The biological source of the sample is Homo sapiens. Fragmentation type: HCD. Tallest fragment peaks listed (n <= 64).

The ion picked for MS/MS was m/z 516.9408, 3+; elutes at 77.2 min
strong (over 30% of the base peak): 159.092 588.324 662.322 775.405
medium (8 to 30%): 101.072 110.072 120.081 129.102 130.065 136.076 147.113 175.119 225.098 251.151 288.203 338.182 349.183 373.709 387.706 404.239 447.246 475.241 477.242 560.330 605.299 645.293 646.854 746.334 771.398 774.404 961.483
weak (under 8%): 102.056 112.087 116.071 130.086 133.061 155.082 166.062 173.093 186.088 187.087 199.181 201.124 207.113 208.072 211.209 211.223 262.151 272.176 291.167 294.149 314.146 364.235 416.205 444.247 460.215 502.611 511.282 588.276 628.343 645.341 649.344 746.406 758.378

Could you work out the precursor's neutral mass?
It comes to 1547.801 Da, via (m/z − 1.00728) × 3.

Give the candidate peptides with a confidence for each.
SHLHLWIGQQSSR
Match confidence: almost certain, 99%

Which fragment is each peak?
175.119 [y1+], 262.151 [y2+], 349.183 [y3+], 477.242 [y4+], 605.299 [y5+], 662.322 [y6+], 775.405 [y7+], 961.483 [y8+], 225.098 [b2+], 338.182 [b3+], 475.241 [b4+], 588.324 [b5+], 774.404 [b6+], 387.706 [b6++], 444.247 [b7++], 460.215 [y4-NH3+], 588.276 [y5-NH3+], 294.149 [y5-H2O++], 645.293 [y6-NH3+], 758.378 [y7-NH3+], 447.246 [a4+], 560.330 [a5+], 746.406 [a6+], 186.088 [int(GQ)], 251.151 [int(HL)], 314.146 [int(GQQ)], 364.235 [int(LHL)], 101.072 [Imm-Q], 110.072 [Imm-H], 112.087 [Imm-R-NH3], 159.092 [Imm-W]

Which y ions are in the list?
y1, y2, y3, y4, y5, y6, y7 and y8.

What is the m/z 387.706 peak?
m/z 387.706 = b6++; the first 6 residues (SHLHLW), charge 2+.